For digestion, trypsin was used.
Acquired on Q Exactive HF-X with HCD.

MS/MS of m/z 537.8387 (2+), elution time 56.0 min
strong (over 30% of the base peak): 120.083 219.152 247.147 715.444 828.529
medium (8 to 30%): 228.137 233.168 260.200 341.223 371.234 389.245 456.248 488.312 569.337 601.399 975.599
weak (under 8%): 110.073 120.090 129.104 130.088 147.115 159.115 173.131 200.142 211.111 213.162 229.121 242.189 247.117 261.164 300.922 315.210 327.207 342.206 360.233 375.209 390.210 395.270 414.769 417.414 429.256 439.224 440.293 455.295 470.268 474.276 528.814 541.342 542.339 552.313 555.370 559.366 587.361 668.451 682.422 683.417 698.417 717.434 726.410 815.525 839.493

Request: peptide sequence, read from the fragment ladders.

The precursor, m/z 537.8387 with charge state 2+, has neutral mass 1073.663 Da.

y-ion series, C-terminus onward, starting at 19.018 (water plus a proton):
y1 147.115: +128.097 = K
y2 260.200: +113.085 = L/I
y3 389.245: +129.045 = E
y4 488.312: +99.067 = V
y5 601.399: +113.087 = L/I
y6 715.444: +114.045 = N
y7 828.529: +113.085 = L/I
y8 975.599: +147.070 = F
The last y ion falls 99.07 short of MH+, which corresponds to V

b series, N-terminal end first, starting from the mass of a proton (1.007):
b2 247.147: +246.140 = maybe F + V; order not shown
b3 360.233: +113.086 = L/I
b4 474.276: +114.043 = N
b5 587.361: +113.085 = L/I

Sequence matched: VFINIVEIK (theoretical mass 1073.648 Da). The ladders do not distinguish L from I.

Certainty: 99%
Identified fragments:
ion	m/z
a2	219.152
Imm-F	120.083
y7	828.529
b2	247.147
y6	715.444
y4	488.312
int. IN	228.137
y8	975.599
y2	260.200
int. FI-CO	233.168
y5	601.399
int. NIVE	456.248
y3	389.245
y3-H2O	371.234
int. INI	341.223
y1	147.115
int. IVE	342.206
int. NIV	327.207
int. IN-CO	200.142
int. FIN	375.209
int. FI	261.164
y6-NH3	698.417
y1-H2O	129.104
y1-NH3	130.088
int. VE	229.121
b3	360.233
b4	474.276
int. INIV	440.293
b5	587.361
y7++	414.769
int. IVEI	455.295
y2-H2O	242.189
int. IV	213.162
int. VE-H2O	211.111
a5	559.366